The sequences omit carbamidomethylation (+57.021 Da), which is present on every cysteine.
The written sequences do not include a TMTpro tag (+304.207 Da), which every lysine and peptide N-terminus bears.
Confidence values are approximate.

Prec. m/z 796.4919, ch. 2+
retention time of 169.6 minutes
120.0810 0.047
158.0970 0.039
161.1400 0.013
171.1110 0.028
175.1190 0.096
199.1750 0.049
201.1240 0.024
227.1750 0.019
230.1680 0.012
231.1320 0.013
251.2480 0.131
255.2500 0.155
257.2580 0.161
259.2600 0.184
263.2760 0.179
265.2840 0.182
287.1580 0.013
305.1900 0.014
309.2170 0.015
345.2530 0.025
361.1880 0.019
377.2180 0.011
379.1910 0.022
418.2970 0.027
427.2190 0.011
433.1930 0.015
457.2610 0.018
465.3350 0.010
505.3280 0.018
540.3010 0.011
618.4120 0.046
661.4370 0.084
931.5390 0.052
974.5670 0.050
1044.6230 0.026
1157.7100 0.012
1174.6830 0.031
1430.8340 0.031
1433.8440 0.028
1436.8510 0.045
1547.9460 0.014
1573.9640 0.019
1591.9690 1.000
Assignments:
175.1190  y1 +R
661.4370  y5
974.5670  y8 +PTD
1174.6830  y10 +SL
418.2970  b1 +L
505.3280  b2 +S
618.4120  b3 +L
931.5390  b6 +PTD
1044.6230  b7 +L
1157.7100  b8 +L
1591.9690  prec
120.0810  immonium F
Top hit: LSLPTDLLIFR (99%)
PTMs: only the fixed ones | Calculated mass: 1590.9670 Da | Error: +1.4 ppm | Bonds covered: 7 of 10 | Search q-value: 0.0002 | Measured neutral mass: 1590.969 Da

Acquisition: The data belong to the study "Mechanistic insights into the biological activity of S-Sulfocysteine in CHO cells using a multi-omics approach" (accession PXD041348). The sample analysed here came from Cricetulus griseus. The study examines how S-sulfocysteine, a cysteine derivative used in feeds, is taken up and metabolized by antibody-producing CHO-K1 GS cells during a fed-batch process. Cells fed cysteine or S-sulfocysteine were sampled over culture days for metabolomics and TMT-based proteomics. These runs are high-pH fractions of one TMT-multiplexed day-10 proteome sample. Sample details: run type: fraction series; strain: CHO-K1 GS; material: cells; extract: tryptic peptides, high pH reversed-phase fraction; fraction: fraction 4. The proteins had been digested by trypsin. Acquisition instrument: timsTOF Pro.